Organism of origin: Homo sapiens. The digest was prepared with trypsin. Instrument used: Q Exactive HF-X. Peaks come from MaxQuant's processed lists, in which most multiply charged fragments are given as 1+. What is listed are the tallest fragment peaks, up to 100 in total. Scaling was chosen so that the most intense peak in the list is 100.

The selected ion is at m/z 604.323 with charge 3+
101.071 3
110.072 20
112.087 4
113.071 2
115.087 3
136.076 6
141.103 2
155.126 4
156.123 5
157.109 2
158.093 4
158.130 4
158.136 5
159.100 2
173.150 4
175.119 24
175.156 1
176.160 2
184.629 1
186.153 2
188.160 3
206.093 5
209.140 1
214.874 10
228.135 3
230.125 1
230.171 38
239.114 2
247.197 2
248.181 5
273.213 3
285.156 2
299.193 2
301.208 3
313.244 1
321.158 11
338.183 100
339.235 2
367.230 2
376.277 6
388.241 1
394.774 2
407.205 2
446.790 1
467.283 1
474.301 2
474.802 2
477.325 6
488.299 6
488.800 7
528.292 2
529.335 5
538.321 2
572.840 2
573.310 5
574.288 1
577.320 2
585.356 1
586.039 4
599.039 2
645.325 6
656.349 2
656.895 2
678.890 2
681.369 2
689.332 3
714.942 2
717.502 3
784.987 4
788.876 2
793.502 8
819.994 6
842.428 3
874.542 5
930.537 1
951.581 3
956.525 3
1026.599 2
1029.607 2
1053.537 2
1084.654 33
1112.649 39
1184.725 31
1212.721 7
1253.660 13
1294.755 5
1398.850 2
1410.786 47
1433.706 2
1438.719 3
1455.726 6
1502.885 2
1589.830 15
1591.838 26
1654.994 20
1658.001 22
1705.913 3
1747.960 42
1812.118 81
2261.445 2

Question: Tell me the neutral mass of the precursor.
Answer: It is 1809.947 Da, since (m/z − 1.00728) × 3 gives that value.

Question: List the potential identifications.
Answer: (+229.16)-ASK(+229.16)ETHVM(+15.99)DYR, near certain

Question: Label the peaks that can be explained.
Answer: H immonium = 110.072 | R-NH3 immonium = 112.087 | Y immonium = 136.076 | y1-H2O = 157.109 | y1-NH3 = 158.093 | y1 = 175.119 | cleaved tag = 230.171 | a1 = 273.213 | b1 = 301.208 | y2-NH3 = 321.158 | y2 = 338.183 | b2 = 388.241 | b5^2 = 488.299 | b5^2+i = 488.800 | a3 = 717.502 | b4 = 874.542 | a6 = 1084.654 | b6 = 1112.649 | b8-CH4SO = 1294.755

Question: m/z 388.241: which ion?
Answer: The peak at m/z 388.241 comes from b2, that is, the first 2 residues (AS), charge 1+.